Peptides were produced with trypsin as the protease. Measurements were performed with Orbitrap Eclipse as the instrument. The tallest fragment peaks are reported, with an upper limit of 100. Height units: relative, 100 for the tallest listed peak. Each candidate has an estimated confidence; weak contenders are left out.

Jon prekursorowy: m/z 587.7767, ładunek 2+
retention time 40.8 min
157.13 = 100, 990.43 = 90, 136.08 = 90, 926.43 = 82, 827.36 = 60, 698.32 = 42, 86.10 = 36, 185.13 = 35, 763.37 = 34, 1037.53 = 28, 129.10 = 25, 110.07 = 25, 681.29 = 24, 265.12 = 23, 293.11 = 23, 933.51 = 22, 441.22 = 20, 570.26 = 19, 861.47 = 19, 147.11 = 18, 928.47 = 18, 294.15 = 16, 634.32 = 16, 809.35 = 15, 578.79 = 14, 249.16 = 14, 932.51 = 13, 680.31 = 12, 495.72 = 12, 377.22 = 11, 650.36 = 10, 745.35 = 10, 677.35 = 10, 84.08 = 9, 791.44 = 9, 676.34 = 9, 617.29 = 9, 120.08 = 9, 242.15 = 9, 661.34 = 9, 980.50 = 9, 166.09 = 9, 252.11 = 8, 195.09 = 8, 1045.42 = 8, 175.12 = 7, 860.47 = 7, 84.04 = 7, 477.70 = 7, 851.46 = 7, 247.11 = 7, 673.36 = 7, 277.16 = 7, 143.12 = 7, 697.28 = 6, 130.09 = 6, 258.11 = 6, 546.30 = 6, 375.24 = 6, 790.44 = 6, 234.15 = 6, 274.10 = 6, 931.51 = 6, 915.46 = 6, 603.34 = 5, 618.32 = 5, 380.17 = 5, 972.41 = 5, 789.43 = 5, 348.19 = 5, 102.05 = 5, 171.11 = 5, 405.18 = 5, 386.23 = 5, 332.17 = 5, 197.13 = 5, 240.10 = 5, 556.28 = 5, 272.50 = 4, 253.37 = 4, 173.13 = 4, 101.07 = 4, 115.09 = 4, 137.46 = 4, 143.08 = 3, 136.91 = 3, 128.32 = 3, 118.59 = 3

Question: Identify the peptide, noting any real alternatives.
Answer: ALYEQEFM[Oxidation]K
Conf.: confident

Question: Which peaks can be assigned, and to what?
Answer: y1 (147.11); y2 (294.15); y3 (441.22); y4 (570.26); y5 (698.32); y6 (827.36); y7 (990.43); y7^2 (495.72); b2 (185.13); b3 (348.19); y1-H2O (129.10); y1-NH3 (130.09); y3-CH4SO (377.22); y5-CH4SO (634.32); y5-H2O (680.31); y5-NH3 (681.29); y6-CH4SO (763.37); y6-H2O (809.35); y6-H2O^2 (405.18); y7-CH4SO (926.43); y7-H2O (972.41); a2 (157.13); internal-EQ-H2O (240.10); internal-LY-CO (249.16); internal-EQ (258.11); internal-YE-CO (265.12); internal-LY (277.16); internal-YE (293.11); imm. E-H2O (84.04); imm. K-NH3 (84.08); imm. L/I (86.10); imm. Q (101.07); imm. E (102.05); imm. F (120.08); imm. Y (136.08)

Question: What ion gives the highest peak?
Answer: The peak at m/z 157.13 is a2: the first 2 residues (AL), charge 1+, minus CO.